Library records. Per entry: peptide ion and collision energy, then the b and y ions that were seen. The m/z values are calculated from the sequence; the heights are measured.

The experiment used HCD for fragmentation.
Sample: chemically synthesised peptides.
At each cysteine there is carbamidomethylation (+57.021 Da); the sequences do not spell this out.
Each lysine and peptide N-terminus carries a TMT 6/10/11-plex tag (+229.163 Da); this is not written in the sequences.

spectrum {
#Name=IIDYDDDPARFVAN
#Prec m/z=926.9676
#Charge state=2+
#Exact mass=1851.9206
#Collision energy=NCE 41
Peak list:
133.0608 : 4 (y1)
204.0979 : 4 (y2)
343.2543 : 86 (b1)
456.3383 : 25 (b2)
571.3653 : 68 (b3)
606.3358 : 3 (y5)
677.3729 : 1 (y6)
702.3538 : 3 (b10²⁺)
734.4286 : 7 (b4)
774.4257 : 100 (y7)
849.4556 : 14 (b5)
889.4526 : 6 (y8)
964.4825 : 13 (b6)
1004.4796 : 3 (y9)
1079.5094 : 38 (b7)
1247.5994 : 1 (b9)
1282.5698 : 3 (y11)
}

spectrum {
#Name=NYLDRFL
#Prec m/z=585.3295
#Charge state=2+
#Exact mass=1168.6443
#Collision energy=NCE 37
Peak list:
132.1019 : 17 (y1)
279.1703 : 30 (y2)
344.2131 : 35 (b1)
435.2714 : 100 (y3)
446.2479 : 81 (b5²⁺)
507.2765 : 65 (b2)
519.7822 : 13 (b6²⁺)
550.2984 : 7 (y4)
620.3605 : 46 (b3)
663.3824 : 15 (y5)
735.3875 : 95 (b4)
826.4457 : 18 (y6)
}

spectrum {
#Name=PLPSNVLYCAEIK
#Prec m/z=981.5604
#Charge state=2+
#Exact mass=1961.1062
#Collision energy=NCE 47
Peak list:
327.2230 : 20 (b1)
376.2757 : 67 (y1)
440.3070 : 100 (b2)
489.3598 : 27 (y2)
537.3598 : 2 (b3)
618.4024 : 8 (y3)
624.3918 : 10 (b4)
689.4395 : 7 (y4)
738.4348 : 44 (b5)
837.5032 : 19 (b6)
849.4702 : 6 (y5)
950.5872 : 8 (b7)
1012.5335 : 3 (y6)
1113.6505 : 2 (b8)
}

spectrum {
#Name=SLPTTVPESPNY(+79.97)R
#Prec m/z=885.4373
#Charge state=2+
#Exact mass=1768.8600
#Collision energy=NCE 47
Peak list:
175.1190 : 18 (y1)
317.2022 : 100 (b1)
418.1486 : 5 (y2)
430.2863 : 37 (b2)
527.3391 : 3 (b3)
628.3867 : 7 (b4)
629.2443 : 11 (y4)
716.2763 : 13 (y5)
729.4344 : 9 (b5)
828.5028 : 2 (b6)
942.3717 : 8 (y7)
1340.5883 : 1 (y11)
}

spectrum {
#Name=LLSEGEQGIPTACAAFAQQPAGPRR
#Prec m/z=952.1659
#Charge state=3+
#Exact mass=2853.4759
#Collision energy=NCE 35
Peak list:
175.1190 : 25 (y1)
327.1957 : 10 (y6²⁺)
343.2543 : 50 (b1)
456.3383 : 35 (b2)
490.7729 : 5 (y9²⁺)
543.3704 : 20 (b3)
564.3071 : 5 (y10²⁺)
599.8256 : 5 (y11²⁺)
635.3442 : 5 (y12²⁺)
653.3842 : 15 (y6)
672.4130 : 30 (b4)
729.4344 : 20 (b5)
750.8781 : 5 (y14²⁺)
849.9283 : 55 (y16²⁺)
858.4770 : 35 (b6)
909.5013 : 20 (y8)
934.9810 : 10 (y18²⁺)
980.5385 : 5 (y9)
986.5356 : 20 (b7)
999.0103 : 15 (y19²⁺)
1043.5570 : 100 (b8)
1092.0424 : 25 (y21²⁺)
1127.6068 : 5 (y10)
1156.6411 : 80 (b9)
1198.6439 : 5 (y11)
1200.0797 : 30 (y23²⁺)
1256.6217 : 30 (y24²⁺)
1340.6893 : 10 (b24²⁺)
1698.8492 : 10 (y16)
}

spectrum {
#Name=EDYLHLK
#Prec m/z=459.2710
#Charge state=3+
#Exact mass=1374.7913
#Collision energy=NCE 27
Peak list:
313.7130 : 65 (y3²⁺)
370.2550 : 3 (y4²⁺)
376.2757 : 65 (y1)
444.2267 : 68 (b5²⁺)
451.7867 : 23 (y5²⁺)
474.2397 : 31 (b2)
489.3598 : 100 (y2)
500.7687 : 12 (b6²⁺)
509.3002 : 3 (y6²⁺)
626.4187 : 20 (y3)
637.3031 : 40 (b3)
750.3871 : 85 (b4)
887.4460 : 3 (b5)
}

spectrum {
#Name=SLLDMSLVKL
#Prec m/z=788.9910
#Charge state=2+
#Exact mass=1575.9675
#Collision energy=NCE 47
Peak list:
317.2022 : 100 (b1)
430.2863 : 53 (b2)
489.3598 : 29 (y2)
543.3704 : 23 (b3)
588.4282 : 14 (y3)
658.3973 : 87 (b4)
701.5123 : 3 (y4)
788.5443 : 4 (y5)
789.4378 : 17 (b5)
876.4698 : 27 (b6)
919.5848 : 2 (y6)
989.5539 : 5 (b7)
1034.6117 : 1 (y7)
1088.6223 : 1 (b8)
}

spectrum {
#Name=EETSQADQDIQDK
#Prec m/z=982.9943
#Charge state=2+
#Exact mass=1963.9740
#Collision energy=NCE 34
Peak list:
359.2128 : 34 (b1)
376.2757 : 100 (y1)
488.2554 : 40 (b2)
491.3027 : 26 (y2)
589.3031 : 25 (b3)
619.3613 : 29 (y3)
676.3351 : 20 (b4)
732.4453 : 41 (y4)
804.3937 : 32 (b5)
847.4723 : 14 (y5)
875.4308 : 17 (b6)
975.5308 : 20 (y6)
990.4578 : 50 (b7)
1090.5577 : 13 (y7)
1118.5164 : 9 (b8)
1161.5948 : 13 (y8)
1233.5432 : 48 (b9)
1289.6534 : 3 (y9)
1346.6273 : 8 (b10)
1376.6855 : 5 (y10)
1474.6859 : 4 (b11)
1477.7332 : 5 (y11)
1589.7129 : 12 (b12)
1606.7758 : 3 (y12)
}

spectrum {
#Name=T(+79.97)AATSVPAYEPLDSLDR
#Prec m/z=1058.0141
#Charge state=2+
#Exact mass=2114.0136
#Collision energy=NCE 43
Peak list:
175.1190 : 88 (y1)
290.1459 : 7 (y2)
403.2299 : 5 (y3)
411.1842 : 16 (b1)
482.2213 : 6 (b2)
490.2620 : 100 (y4)
553.2584 : 3 (b3)
605.2889 : 8 (y5)
815.4258 : 41 (y7)
944.4683 : 3 (y8)
1107.5317 : 2 (y9)
1275.6216 : 18 (y11)
1461.7220 : 4 (y13)
}

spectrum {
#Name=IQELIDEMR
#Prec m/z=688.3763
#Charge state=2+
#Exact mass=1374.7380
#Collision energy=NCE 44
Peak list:
175.1190 : 71 (y1)
306.1594 : 100 (y2)
343.2543 : 41 (b1)
435.2020 : 78 (y3)
471.3128 : 30 (b2)
550.2289 : 7 (y4)
600.3555 : 63 (b3)
663.3130 : 6 (y5)
713.4395 : 37 (b4)
776.3971 : 12 (y6)
826.5236 : 8 (b5)
905.4397 : 5 (y7)
941.5505 : 27 (b6)
1033.4983 : 8 (y8)
1070.5931 : 7 (b7)
}

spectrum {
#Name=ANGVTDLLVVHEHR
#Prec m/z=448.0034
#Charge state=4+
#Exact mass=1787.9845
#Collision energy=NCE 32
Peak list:
175.1190 : 15 (y1)
289.6433 : 9 (y4²⁺)
301.2073 : 7 (b1)
312.1779 : 16 (y2)
339.1775 : 9 (y5²⁺)
388.7117 : 12 (y6²⁺)
415.2502 : 18 (b2)
441.2205 : 9 (y3)
445.2538 : 18 (y7²⁺)
472.2717 : 100 (b3)
501.7958 : 14 (y8²⁺)
559.3093 : 11 (y9²⁺)
571.3401 : 19 (b4)
578.2794 : 28 (y4)
609.8331 : 16 (y10²⁺)
672.3878 : 1 (b5)
677.3478 : 35 (y5)
776.4162 : 28 (y6)
787.4147 : 5 (b6)
889.5002 : 11 (y7)
1002.5844 : 2 (y8)
}